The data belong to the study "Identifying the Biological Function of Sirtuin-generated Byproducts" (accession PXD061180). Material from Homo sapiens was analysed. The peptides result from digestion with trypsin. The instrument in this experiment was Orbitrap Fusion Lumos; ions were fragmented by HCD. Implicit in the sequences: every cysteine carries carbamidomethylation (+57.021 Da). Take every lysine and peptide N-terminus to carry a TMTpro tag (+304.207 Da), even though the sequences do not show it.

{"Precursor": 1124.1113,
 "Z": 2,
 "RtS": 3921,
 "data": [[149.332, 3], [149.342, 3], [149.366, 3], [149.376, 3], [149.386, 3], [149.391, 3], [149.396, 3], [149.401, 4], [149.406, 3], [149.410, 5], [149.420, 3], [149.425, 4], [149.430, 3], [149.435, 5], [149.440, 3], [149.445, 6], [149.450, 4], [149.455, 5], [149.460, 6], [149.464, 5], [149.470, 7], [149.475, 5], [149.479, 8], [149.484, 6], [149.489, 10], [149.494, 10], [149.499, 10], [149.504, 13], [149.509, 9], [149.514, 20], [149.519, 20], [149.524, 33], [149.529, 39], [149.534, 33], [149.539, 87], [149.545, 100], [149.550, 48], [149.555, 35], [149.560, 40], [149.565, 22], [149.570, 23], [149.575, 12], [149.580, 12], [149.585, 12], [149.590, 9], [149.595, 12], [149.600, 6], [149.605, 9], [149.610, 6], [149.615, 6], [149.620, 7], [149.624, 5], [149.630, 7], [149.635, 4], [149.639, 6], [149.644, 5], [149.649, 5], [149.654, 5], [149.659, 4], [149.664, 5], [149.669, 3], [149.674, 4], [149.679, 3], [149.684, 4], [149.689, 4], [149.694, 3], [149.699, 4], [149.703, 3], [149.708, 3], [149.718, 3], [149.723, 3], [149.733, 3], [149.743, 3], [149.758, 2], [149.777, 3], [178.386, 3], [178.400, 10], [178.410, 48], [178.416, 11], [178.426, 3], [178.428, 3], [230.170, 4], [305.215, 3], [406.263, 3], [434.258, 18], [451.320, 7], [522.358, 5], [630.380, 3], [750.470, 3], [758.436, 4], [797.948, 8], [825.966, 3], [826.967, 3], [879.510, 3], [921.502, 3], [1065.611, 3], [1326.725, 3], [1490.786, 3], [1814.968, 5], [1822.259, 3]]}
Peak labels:
mz,ion
305.22,whole tag
406.26,a1
434.26,b1
451.32,y1
522.36,y2
630.38,b3
750.47,y4
758.44,b4
879.51,y5
921.50,b5
1065.61,y7
1326.73,y9
Proposed peptide: EPVQYFNSVEEVAK
How sure: 90%
Mods: only the fixed ones
Bonds covered: 9 of 13
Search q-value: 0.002
From protein: GRB2-associated and regulator of MAPK protein 1 (GAREM1, Q9H706)
Residues: 101-114
Precursor neutral mass: 2246.208 Da
Order taken from the database: P2-V3, F6-N7, S8-V9, E11-V12